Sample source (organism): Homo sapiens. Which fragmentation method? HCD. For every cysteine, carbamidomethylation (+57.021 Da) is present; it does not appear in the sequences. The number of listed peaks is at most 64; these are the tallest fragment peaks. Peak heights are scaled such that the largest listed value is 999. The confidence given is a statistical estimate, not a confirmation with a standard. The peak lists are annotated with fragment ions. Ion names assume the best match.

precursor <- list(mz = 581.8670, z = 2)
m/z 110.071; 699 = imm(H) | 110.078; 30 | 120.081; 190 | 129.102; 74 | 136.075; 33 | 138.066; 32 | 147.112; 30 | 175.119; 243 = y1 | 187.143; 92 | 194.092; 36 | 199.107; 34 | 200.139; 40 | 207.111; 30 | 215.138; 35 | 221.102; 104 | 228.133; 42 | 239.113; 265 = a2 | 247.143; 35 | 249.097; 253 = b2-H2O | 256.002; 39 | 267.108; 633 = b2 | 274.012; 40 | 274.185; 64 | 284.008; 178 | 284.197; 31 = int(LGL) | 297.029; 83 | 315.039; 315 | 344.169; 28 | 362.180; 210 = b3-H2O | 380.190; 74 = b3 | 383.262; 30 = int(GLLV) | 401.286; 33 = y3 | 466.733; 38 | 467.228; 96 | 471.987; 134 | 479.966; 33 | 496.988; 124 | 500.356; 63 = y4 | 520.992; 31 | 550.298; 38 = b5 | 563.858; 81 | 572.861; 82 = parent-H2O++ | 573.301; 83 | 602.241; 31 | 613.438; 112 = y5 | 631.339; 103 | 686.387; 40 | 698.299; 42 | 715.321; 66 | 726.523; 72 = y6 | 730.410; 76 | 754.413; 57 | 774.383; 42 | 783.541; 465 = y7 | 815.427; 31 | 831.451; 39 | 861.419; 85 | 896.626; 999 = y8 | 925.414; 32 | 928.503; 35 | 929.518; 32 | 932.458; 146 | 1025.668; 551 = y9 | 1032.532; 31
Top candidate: HELGLLVILR, 0.99
Chemical formula: C54H95N15O13 | Theoretical neutral mass: 1161.7234 Da | Bond coverage: 8 of 9 | Organism: Homo sapiens | Residues the ladder does not order: none